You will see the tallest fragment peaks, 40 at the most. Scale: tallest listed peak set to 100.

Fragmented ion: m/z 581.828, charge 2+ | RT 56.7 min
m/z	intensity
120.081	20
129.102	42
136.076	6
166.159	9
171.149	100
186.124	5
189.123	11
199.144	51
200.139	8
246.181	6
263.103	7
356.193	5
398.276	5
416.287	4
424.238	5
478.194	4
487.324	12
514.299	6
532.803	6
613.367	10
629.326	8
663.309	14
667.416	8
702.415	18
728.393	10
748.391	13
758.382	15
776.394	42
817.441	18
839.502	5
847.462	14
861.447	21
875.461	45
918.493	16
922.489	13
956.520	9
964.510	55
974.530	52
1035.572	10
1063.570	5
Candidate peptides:
1. VVFDSQGKLVA, very strong, 99%
Chemical formula: C53H87N13O16 | Backbone bonds with an ion: 7 of 10 | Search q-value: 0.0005 | Protein: Pantetheinase (VNN1, O95497) | Position in protein: 164-174 | Organism: Homo sapiens | Precursor neutral mass: 1161.641 Da
Assignments: a2 171.149, y9 964.510, b9 974.530, b2 199.144, b8 861.447, F immonium 120.081, y8 817.441, y7 702.415, y5 487.324, y2 189.123, b9-H2O 956.520, internal FD 263.103, internal GK 186.124, y10 1063.570, internal GKLV 398.276, internal FDSQ 478.194
Looks chimeric with: KLYDIDVAKV, 2+, precursor 582.34. Ions: y2 246.181, y4 416.287, b6 748.391, b7 847.462, b8 918.493, y8 922.489, y9 1035.572

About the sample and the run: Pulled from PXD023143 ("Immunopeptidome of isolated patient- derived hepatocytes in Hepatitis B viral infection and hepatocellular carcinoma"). Origin (species): Homo sapiens. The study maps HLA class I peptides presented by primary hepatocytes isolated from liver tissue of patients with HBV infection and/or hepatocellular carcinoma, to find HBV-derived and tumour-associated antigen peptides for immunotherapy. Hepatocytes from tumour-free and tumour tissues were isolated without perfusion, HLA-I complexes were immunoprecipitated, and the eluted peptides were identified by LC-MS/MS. The peptides went into the measurement without being digested by a protease. The mass spectrometer used was Orbitrap Fusion Lumos, with HCD as the fragmentation method.